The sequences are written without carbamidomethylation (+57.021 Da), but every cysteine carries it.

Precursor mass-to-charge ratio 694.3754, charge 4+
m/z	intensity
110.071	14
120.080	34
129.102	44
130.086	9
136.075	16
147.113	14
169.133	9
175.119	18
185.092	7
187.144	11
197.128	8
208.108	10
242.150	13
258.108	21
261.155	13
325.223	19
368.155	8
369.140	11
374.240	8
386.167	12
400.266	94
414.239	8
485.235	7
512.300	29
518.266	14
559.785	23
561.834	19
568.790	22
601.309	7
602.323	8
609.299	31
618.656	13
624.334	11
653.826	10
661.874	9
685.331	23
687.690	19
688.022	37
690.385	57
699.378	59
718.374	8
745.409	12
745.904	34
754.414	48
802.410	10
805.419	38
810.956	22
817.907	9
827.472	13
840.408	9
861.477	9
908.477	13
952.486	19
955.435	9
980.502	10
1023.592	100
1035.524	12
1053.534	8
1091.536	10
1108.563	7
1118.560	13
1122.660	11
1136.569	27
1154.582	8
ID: LQEHTPVFTTIQGAEVPVKPSDPKR
Confidence: 99%
Monoisotopic mass: 2773.4763 Da | Intensity explained: 71% | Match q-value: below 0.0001 | Organism: Prevotella intermedia | Neutral mass: 2773.472 Da | Order not shown by the fragments: L1-Q2, E3-T5, P6-V7, A14-E15, P17-V18, S21-D22, P23-K24
Marked peaks:
- 110.071: immonium H
- 120.080: immonium F
- 169.133: internal PV-CO
- 175.119: y(1)
- 185.092: internal PS
- 197.128: internal PV
- 242.150: b(2)
- 258.108: internal QE
- 325.223: internal PVK
- 368.155: internal EHT
- 386.167: internal QGAE
- 400.266: y(3)
- 414.239: y(7)++
- 512.300: y(9)++
- 518.266: b(9)-H2O++
- 561.834: y(10)++
- 568.790: b(10)-H2O++
- 602.323: y(5)
- 609.299: b(5)
- 624.334: internal PVKPSD
- 661.874: y(12)++
- 690.385: y(13)++
- 699.378: y(6)
- 745.409: y(14)-H2O++
- 745.904: y(14)-NH3++
- 754.414: y(14)++
- 805.419: b(7)
- 810.956: y(15)++
- 817.907: b(15)-H2O++
- 827.472: y(7)
- 861.477: y(16)++
- 952.486: b(8)
- 1023.592: y(9)
- 1035.524: b(9)-H2O
- 1053.534: b(9)
- 1122.660: y(10)
- 1136.569: b(10)-H2O
- 1154.582: b(10)

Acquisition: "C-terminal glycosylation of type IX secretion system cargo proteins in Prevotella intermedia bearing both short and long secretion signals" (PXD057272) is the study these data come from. The sample was obtained from Prevotella intermedia ATCC 25611 = DSM 20706. The sample: strain: ATCC 25611; medium: brain-heart infusion and tryptic soy broth with hemin, vitamin K and cysteine; time: 24 h growth. The sample was digested using trypsin. Spectra were acquired on Orbitrap Fusion Lumos.